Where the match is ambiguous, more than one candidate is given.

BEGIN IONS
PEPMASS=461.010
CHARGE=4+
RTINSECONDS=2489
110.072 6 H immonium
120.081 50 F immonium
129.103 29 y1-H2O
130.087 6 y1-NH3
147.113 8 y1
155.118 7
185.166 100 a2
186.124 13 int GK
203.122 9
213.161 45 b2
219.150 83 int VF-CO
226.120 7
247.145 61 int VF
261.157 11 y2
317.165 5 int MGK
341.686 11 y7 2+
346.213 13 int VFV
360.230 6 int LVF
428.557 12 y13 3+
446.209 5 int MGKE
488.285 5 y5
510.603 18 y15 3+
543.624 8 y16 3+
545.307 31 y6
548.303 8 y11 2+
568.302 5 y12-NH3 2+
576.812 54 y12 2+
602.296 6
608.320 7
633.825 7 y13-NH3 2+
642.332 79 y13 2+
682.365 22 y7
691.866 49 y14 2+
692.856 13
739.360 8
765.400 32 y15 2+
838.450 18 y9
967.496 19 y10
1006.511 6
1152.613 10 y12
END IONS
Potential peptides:
* VLVFVMGKEGVHGGGLNK (prob. 99%)
Elemental formula: C83H137N23O22S
Backbone bonds with an ion: 13 of 17
Protein match: Profilin-2 (PFN2, P35080)
Location: 109-126
Observed mass: 1840.011 Da
Order not shown by the fragments: V1-L2, G10-V11, G14-L16

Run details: The origin of the sample is Homo sapiens. Enzyme used for proteolysis: trypsin. Fragmentation method: HCD.